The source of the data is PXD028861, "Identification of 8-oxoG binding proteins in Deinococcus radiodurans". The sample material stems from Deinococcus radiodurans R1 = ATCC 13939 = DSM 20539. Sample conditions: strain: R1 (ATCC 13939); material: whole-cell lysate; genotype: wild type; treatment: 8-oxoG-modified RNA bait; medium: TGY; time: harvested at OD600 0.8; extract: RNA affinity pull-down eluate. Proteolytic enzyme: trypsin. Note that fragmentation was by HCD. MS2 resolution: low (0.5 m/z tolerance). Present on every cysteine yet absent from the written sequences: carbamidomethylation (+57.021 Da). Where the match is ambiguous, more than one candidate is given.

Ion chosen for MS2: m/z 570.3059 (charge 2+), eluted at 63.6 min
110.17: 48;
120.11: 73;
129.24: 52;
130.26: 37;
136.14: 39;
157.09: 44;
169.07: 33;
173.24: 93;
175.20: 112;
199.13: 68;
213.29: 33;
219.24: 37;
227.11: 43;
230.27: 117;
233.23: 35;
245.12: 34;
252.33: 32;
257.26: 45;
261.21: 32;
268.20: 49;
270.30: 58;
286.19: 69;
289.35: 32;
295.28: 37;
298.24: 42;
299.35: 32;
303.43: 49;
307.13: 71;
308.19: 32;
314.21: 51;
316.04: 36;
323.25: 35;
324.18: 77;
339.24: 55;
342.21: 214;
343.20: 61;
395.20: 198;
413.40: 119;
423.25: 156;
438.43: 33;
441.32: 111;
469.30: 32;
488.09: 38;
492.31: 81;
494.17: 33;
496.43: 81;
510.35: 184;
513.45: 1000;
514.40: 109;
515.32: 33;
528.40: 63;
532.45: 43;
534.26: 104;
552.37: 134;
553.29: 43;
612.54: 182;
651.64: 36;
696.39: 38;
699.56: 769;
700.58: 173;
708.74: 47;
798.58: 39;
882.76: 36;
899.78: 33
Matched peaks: y1 +R = 175.20 | y2 +Q = 303.43 | y4 +PL = 513.45 | y5 +V = 612.54 | y6 +S = 699.56 | y7 +V = 798.58 | b3 +[-17.0265]-QET = 342.21 | b4 +V = 441.32 | b5 +S = 528.40 | y4-NH3 = 496.43 | b3-H2O = 324.18 | b4-H2O = 423.25 | b5-H2O = 510.35 | a2 = 213.29 | a3 = 314.21 | a4 = 413.40 | y4 13C = 514.40 | y6 13C = 700.58
Top hit: [-17.0265]-QETVSVPLQR
Chance of being right: 99%
Modified residues: cyclisation to pyroglutamate on the N-terminus
Calculated mass: 1138.5982 Da
Precursor mass error: -0.9 ppm
Species: Deinococcus radiodurans
Neutral mass: 1138.597 Da
Stretches of unproven order: Q1-T3, P7-L8